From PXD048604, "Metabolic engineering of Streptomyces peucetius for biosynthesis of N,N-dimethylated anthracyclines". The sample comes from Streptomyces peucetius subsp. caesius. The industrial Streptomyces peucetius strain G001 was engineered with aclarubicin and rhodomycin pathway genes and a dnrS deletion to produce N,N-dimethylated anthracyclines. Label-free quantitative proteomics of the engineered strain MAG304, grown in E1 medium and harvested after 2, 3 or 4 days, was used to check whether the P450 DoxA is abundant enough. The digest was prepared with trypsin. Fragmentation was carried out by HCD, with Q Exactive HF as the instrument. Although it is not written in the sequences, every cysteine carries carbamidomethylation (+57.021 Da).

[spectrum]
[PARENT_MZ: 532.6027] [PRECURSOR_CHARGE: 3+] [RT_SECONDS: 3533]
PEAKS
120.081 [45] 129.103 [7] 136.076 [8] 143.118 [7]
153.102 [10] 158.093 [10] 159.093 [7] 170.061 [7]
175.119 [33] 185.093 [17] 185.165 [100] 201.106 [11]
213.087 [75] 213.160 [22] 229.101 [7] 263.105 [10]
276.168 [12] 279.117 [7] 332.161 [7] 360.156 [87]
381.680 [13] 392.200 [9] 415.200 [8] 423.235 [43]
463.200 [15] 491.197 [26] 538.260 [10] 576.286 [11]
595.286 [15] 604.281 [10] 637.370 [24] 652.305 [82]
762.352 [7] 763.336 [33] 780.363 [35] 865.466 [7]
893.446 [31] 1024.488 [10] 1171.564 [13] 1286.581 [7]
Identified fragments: [(185.165, "a2"), (360.156, "internal PDF"), (652.305, "y6"), (213.087, "internal PD"), (120.081, "immonium F"), (423.235, "y3"), (780.363, "y7"), (175.119, "y1"), (763.336, "y7-NH3"), (893.446, "y8"), (491.197, "internal PDFM"), (213.160, "b2"), (185.093, "internal PD-CO"), (595.286, "y5"), (381.680, "y7-H2O++"), (1171.564, "y10"), (276.168, "y2"), (538.260, "y4"), (1024.488, "y9"), (604.281, "internal PDFML"), (158.093, "y1-NH3"), (263.105, "internal DF"), (392.200, "internal FML"), (762.352, "y7-H2O"), (279.117, "internal FM"), (1286.581, "y11")]
Candidate: VIPDFMLQGGDFTR
Confidence: confident, 99%
Close rivals: none in contention
Modified residues: none
Theoretical neutral mass: 1594.7814 Da
Matched intensity: 85%
Bonds covered: 12 of 13
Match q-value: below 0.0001
Neutral mass: 1594.786 Da